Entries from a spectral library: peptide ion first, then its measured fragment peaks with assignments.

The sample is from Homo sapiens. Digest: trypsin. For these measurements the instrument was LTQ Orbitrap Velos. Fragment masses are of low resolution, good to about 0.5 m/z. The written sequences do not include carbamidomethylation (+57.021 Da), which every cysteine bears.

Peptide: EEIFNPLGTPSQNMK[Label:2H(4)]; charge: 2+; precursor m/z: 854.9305
354.1 56 = b_3-H2O / 372.2 53 = b_3 / 375.2 43 / 501.2 37 = b_4-H2O / 519.2 34 = b_4 /
587.0 38 / 615.2 89 = b_5-H2O / 616.2 60 / 633.3 145 = b_5 / 660.4 36 = y_12-H2O^2 /
669.3 36 = y_12^2 / 707.3 85 / 708.3 675 = y_6 / 712.3 32 = b_6-H2O / 716.6 43 /
725.8 79 = y_13^2 / 802.0 50 / 808.4 33 / 809.4 177 = y_7 / 825.5 57 = b_7-H2O /
826.4 109 = b_7-NH3 / 828.5 53 / 837.0 539 / 843.4 75 = b_7 / 865.4 41 /
866.4 283 = y_8 / 883.4 39 = b_8-NH3 / 900.4 53 = b_8 / 966.4 43 / 979.5 56 = y_9 /
983.4 163 = b_9-H2O / 984.4 101 / 1001.4 211 = b_9 / 1058.5 125 = y_10-H2O / 1075.5 111 /
1076.5 999 = y_10 / 1077.5 43 = y_10 13C / 1172.6 33 = y_11-H2O / 1190.6 258 = y_11 / 1337.6 123 = y_12
Confidence: firm

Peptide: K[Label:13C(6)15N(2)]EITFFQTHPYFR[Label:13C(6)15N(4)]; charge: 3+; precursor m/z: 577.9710
248.1 51 / 332.1 42 = y_2 / 350.1 53 / 361.2 31 = b_3-H2O / 460.5 316 /
461.2 33 / 465.2 43 / 471.4 34 / 477.6 54 / 480.3 29 = b_4 /
495.5 34 / 553.4 105 = y_8^2 / 560.3 135 / 561.5 97 / 565.6 178 /
566.3 104 / 568.4 269 / 592.3 408 = y_4 / 593.3 169 = y_4 13C / 627.0 147 = y_9^2 /
627.9 37 / 676.4 31 / 677.5 373 = y_10^2 / 678.4 59 / 725.0 88 = y_11-H2O^2 /
729.3 64 = y_5 / 734.0 635 = y_11^2 / 734.9 144 / 752.4 52 / 789.5 208 = y_12-H2O^2 /
790.4 40 / 798.5 999 = y_12^2 / 799.5 260 / 803.9 39 / 830.3 63 = y_6 /
831.4 34 = y_6 13C / 958.4 28 = y_7 / 959.4 37 / 1003.4 33 = b_8 / 1004.4 31
Confidence: firm